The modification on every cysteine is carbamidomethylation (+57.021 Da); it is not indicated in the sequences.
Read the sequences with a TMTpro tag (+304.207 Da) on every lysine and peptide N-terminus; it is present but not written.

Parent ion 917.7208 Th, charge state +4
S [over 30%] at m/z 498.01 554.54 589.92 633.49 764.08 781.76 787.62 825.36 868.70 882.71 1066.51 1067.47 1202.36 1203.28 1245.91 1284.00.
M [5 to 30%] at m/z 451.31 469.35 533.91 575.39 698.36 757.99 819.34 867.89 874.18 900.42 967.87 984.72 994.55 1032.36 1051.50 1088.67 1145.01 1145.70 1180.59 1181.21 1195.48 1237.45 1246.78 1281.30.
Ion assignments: y(3) +YCR = 498.01, y(5) +SI = 698.36, y(9) = 1066.51, y(9)++ = 533.91, y(10) +E = 1195.48, y(21)++ = 1202.36, y(22)++ +S = 1245.91, y(23)++ +A = 1281.30, b(3) +QAA = 575.39, b(6)++ +YQA = 469.35, b(7) +G = 994.55, b(18)++ = 1088.67, b(20)++ +IA = 1180.59, y(18)++ or b(17)++ = 1032.36, y(9) isotope = 1067.47
Best hit: QAAYQAGLASPENSEQLIIALEPEAASIYCR [90%]
Molecular formula: C154[13C]7H256N40[15N]2O53S | Matched intensity: 41% | Bonds covered: 12 of 30 | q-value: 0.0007 | Order not shown by the fragments: Q1-A3, Y4-A6, P11-I18, I19-A20, P23-A26, S27-I28, Y29-R31

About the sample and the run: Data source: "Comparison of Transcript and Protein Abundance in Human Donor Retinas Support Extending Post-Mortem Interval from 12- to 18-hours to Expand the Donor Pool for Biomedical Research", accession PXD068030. In terms of species, the sample is from Homo sapiens. Sample details: material: retina (macular punch inferior to fovea); mixed in multiplex: post-mortem interval 12 h and 18 h, 7 donors; fraction: high pH fraction 22% acetonitrile. The protease used was trypsin. Run on Orbitrap Eclipse, fragmented with CID. Expect fragment mass errors of up to 0.5 m/z.